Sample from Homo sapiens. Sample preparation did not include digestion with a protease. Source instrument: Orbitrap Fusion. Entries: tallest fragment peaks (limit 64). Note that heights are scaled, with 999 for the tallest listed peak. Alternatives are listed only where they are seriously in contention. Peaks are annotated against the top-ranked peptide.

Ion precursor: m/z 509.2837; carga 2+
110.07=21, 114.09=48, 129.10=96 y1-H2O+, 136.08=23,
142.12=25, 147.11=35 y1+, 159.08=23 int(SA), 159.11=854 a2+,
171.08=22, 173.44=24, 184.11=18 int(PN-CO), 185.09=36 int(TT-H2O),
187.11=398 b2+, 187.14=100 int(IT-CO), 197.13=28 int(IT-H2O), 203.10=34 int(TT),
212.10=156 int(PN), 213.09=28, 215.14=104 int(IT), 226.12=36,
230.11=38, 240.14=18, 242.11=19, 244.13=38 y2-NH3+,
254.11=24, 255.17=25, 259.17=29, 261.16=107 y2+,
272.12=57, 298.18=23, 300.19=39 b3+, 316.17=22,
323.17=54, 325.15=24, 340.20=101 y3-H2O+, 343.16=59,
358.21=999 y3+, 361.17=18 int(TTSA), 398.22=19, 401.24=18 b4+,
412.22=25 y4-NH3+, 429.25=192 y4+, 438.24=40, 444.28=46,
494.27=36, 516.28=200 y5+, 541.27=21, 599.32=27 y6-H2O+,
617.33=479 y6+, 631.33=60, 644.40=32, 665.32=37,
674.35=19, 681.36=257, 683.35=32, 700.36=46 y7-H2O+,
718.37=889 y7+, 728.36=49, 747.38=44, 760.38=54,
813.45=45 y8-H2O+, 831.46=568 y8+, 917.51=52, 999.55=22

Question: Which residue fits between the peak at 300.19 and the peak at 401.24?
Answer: Gap: 101.05 | Match: threonine (T) | Residue mass: 101.05

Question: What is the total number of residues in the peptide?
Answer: Length: 10 residues.

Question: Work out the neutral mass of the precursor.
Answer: M = (m/z − 1.00728) × 2 = 1016.553 Da.

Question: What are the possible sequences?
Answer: SVITTSAPNK, probability 99%

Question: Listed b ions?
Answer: b2, b3 and b4.

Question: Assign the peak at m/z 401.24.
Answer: m/z 401.24 is labelled b4+, which refers to the first 4 residues (SVIT), charge 1+.